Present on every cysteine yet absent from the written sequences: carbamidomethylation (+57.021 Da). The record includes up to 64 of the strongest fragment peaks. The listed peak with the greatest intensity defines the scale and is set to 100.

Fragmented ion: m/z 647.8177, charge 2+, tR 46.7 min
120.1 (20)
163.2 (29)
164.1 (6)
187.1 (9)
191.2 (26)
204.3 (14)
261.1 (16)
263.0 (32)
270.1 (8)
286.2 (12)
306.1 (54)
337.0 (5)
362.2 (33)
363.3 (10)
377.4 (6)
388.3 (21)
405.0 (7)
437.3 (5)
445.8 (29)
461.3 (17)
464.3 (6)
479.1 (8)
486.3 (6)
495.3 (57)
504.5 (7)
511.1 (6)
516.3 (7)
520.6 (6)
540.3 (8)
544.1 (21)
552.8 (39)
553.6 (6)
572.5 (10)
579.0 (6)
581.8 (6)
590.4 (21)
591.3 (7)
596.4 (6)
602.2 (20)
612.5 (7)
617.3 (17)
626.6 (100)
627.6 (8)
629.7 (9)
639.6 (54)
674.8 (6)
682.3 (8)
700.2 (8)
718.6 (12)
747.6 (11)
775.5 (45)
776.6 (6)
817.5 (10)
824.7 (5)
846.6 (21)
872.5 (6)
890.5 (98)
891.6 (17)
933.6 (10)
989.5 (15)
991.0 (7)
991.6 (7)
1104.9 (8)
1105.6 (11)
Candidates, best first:
- [+43.0058]-FDVDGKEVTGGK (prob. 90%)
Calculated monoisotopic mass: 1293.6201 Da
Matched intensity: 59%
Bonds covered: 10 of 11
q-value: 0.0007
Protein match: Invasion-associated locus B family protein (BK022_24090, A0A1S1P127)
Residues: 147-158
Protein's organism: Methylorubrum extorquens
Observed mass: 1293.621 Da
Residues the ladder does not order: G11-K12
Peak labels:
* 120.1 = imm F
* 163.2 = a1
* 187.1 = y2-NH3
* 191.2 = b1
* 204.3 = y2
* 261.1 = y3
* 306.1 = b2
* 362.2 = y4
* 363.3 = y4 M+1
* 377.4 = a3
* 388.3 = y8^2 or b3-NH3
* 405.0 = b3
* 445.8 = y9^2
* 461.3 = y5
* 495.3 = y10^2
* 544.1 = y11-H2O^2
* 552.8 = y11^2
* 590.4 = y6
* 591.3 = y6 M+1
* 718.6 = y7
* 775.5 = y8
* 776.6 = y8 M+1
* 817.5 = b7-NH3
* 872.5 = y9-H2O
* 890.5 = y9
* 891.6 = y9 M+1
* 933.6 = b8
* 989.5 = y10
* 1104.9 = y11

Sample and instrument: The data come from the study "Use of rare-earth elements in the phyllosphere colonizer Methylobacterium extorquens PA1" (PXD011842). Taxon: Methylorubrum extorquens PA1. Sample details: strain: PA1; material: bacterial cells. Peptides were produced with trypsin as the protease. Instrument and fragmentation method: Orbitrap Fusion, HCD. MS2 resolution: low (0.5 m/z tolerance).